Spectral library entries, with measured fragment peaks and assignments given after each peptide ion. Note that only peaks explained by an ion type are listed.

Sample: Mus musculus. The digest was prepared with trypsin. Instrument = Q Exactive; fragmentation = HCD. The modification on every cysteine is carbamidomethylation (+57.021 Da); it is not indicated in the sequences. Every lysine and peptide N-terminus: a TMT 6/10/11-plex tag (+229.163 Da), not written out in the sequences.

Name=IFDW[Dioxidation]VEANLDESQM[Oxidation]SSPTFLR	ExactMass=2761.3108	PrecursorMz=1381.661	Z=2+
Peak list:
(112.09, 2) "imm. R-NH3"
(120.08, 12) "imm. F"
(158.09, 2) "y1-NH3"
(175.12, 20) "y1"
(230.17, 100) "intact tag"
(315.26, 20) "a1"
(343.25, 26) "b1"
(435.27, 2) "y3"
(462.33, 2) "a2"
(490.32, 7) "b2"
(605.35, 28) "b3"
(616.35, 2) "y5-NH3"
(633.37, 10) "y5"
(720.40, 5) "y6"
(795.42, 7) "a4"
(807.43, 2) "y7"
(823.42, 11) "b4"
(894.49, 3) "a5"
(922.49, 6) "b5"
(923.49, 7) "b5 isotope"
(1051.53, 9) "b6"
(1105.56, 2) "y10-CH4SO"
(1234.60, 5) "y11-CH4SO"
(1349.65, 5) "precursor-CH4SO^2+"
END
Probability: 90%